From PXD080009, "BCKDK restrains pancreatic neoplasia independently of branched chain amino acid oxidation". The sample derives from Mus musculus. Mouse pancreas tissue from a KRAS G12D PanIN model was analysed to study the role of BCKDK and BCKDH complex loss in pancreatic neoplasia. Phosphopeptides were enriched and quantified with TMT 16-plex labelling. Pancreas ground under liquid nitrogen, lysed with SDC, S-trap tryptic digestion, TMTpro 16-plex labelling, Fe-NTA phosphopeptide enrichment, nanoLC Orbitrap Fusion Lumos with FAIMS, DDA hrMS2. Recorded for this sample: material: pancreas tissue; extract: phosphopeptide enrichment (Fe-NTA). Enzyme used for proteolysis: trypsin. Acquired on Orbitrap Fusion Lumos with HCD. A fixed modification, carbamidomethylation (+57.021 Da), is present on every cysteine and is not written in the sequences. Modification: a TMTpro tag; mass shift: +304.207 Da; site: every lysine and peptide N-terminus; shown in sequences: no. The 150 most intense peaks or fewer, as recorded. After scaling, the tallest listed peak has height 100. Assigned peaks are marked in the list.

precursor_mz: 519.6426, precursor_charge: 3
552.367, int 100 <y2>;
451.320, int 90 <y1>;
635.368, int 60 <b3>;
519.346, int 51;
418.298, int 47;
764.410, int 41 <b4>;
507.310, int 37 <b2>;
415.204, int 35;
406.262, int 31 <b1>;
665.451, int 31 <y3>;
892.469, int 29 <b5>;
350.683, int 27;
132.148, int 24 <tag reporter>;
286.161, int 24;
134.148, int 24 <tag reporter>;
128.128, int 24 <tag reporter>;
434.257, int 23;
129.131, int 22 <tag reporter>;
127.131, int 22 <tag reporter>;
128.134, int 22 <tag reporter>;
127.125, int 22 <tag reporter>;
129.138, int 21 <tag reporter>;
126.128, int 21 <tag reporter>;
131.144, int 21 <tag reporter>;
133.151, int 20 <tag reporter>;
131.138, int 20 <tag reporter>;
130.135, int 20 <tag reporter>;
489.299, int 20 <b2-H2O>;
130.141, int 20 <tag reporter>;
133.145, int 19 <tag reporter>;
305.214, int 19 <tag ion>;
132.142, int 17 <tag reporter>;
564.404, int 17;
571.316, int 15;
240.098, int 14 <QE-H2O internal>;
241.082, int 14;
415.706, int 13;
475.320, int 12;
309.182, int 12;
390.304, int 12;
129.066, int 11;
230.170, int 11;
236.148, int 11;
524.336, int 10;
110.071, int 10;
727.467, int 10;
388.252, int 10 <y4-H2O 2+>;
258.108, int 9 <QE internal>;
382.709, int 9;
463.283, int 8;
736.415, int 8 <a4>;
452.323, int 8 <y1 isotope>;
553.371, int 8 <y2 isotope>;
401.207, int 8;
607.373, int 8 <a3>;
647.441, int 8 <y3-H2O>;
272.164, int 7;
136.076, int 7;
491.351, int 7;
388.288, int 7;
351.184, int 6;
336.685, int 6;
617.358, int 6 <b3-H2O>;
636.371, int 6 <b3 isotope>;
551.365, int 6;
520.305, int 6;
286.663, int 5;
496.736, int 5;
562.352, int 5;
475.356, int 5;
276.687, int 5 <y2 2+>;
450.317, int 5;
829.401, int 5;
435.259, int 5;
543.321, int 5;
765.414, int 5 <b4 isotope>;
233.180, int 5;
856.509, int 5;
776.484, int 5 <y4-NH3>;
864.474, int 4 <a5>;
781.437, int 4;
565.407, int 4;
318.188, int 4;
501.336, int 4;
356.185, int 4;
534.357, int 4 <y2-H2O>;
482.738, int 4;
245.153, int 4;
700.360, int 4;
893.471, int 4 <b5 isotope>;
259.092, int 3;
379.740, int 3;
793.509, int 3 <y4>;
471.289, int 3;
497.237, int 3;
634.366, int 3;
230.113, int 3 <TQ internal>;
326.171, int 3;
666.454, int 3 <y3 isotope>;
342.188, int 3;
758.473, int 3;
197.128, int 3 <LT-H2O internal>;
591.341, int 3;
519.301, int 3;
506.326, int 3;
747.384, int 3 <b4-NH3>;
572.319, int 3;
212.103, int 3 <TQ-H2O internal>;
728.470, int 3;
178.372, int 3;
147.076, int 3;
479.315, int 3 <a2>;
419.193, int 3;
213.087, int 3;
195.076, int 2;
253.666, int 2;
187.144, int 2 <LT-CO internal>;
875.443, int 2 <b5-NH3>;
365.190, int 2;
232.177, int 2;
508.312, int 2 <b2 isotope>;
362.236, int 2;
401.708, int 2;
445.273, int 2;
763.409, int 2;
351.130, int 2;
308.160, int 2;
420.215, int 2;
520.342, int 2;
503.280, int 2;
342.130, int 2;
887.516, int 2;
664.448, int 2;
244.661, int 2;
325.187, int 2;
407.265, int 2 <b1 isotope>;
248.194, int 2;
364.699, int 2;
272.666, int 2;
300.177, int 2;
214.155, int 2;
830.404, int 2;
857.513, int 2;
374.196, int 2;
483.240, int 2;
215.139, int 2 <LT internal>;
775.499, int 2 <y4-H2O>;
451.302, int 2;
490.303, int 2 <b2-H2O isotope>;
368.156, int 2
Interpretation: TTQEQLTK
Assignment confidence: very high, 99%
PTMs: only the fixed ones; Elemental formula: C55[13C]14H119N13[15N]4O22; Calculated mass: 1555.9067 Da; Matched intensity: 60%; Backbone bonds with an ion: 7 of 7; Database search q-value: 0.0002; Protein's organism: Mus musculus; Stretches of unproven order: none